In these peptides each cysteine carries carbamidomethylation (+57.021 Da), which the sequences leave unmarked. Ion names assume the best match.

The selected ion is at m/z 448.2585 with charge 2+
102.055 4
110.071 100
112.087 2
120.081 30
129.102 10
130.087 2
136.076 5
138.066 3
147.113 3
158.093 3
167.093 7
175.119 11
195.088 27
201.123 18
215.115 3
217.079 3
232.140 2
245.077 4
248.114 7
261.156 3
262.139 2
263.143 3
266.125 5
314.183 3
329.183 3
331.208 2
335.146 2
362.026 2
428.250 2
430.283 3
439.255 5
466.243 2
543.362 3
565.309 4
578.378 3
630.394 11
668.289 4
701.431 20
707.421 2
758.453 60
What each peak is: 175.119 is y1; 232.140 is y2; 331.208 is y3; 430.283 is y4; 543.362 is y5; 630.394 is y6; 701.431 is y7; 758.453 is y8; 195.088 is b2; 266.125 is b3; 466.243 is b5; 565.309 is b6; 158.093 is y1-NH3; 215.115 is y2-NH3; 314.183 is y3-NH3; 248.114 is b3-H2O; 335.146 is b4-H2O; 167.093 is a2; 439.255 is parent-H2O^2+; 201.123 is int(SL); 329.183 is int(GASL); 110.071 is Imm-H; 112.087 is Imm-R-NH3
Peptide call: HGASLVVGR 0.99
PTMs: none | Formula: C38H66N14O11 | Theoretical neutral mass: 894.5035 Da | Matched intensity: 78% | Bond coverage: 8 of 8 | Stretches of unproven order: none

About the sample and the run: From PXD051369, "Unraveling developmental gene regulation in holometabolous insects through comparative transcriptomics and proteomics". The sample comes from Bombyx mori. Cryo-milled whole animals lysed in LDS/DTT, short NuPAGE gel run, in-gel trypsin digestion, C18 StageTips; 50 cm C18 nanoLC, Orbitrap Exploris 480, positive mode, top-20 DDA; MaxQuant LFQ. Conditions of this sample: material: whole animal; time: egg, freshly laid (white); stage: egg. Protease used: trypsin. Peptides were fragmented with HCD and the spectra were recorded on Orbitrap Exploris 480.